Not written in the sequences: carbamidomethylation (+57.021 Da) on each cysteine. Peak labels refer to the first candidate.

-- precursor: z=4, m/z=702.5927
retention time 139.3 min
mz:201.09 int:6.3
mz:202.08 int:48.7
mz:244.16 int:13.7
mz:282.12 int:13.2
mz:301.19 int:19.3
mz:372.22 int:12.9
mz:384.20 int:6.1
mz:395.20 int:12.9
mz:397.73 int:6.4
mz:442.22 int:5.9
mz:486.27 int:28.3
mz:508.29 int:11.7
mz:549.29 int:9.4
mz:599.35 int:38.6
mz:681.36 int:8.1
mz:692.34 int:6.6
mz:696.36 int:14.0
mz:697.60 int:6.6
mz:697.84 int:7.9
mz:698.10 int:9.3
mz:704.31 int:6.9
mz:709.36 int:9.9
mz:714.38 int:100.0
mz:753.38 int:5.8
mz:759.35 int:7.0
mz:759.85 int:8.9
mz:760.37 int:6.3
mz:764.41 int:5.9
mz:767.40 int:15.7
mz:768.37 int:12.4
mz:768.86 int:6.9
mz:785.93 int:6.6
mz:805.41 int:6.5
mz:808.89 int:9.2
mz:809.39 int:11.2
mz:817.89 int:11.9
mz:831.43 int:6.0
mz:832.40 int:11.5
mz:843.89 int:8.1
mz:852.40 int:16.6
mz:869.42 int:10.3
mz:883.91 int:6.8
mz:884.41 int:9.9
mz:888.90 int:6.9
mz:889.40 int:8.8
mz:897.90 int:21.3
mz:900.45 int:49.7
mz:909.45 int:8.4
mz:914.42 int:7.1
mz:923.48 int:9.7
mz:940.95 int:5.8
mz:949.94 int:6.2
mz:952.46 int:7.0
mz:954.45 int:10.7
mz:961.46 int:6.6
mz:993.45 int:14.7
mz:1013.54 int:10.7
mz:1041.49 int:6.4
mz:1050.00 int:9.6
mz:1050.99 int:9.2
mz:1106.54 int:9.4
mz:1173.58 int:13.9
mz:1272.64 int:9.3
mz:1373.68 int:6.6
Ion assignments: 244.16 y2 | 301.19 y3 | 372.22 y4 | 486.27 y5 | 599.35 y6 | 714.38 y7 | 900.45 y8 | 1013.54 y9 | 1173.58 y10 | 1272.64 y11 | 1373.68 y12 | 914.42 y16^2 | 949.94 y17^2 | 993.45 y18^2 | 1050.00 y19^2 | 1106.54 y20^2 | 869.42 y24^3 | 202.08 b2 | 709.36 b7 | 817.89 b16^2 | 897.90 b17^2 | 954.45 b18^2 | 696.36 y7-H2O | 442.22 y8-NH3^2 | 1041.49 y19-NH3^2 | 692.34 b7-NH3 | 759.35 b15-H2O^2 | 759.85 b15-NH3^2 | 808.89 b16-H2O^2 | 809.39 b16-NH3^2 | 888.90 b17-H2O^2 | 889.40 b17-NH3^2 | 282.12 int. SGH | 395.20 int. LSGH
Shortlist:
1. SNLSGHLLSASDDHTVCLWDINAGPK, 0.99
Modified residues: only the fixed ones; Molecular formula: C120H187N35O41S; Error: +2.6 ppm; Intensity explained: 70%; Backbone bonds with an ion: 17 of 25; Protein's organism: Homo sapiens; Precursor neutral mass: 2806.342 Da

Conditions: The specimen is from Homo sapiens. The sample: strain: LoVo. Fragment ions were generated by HCD.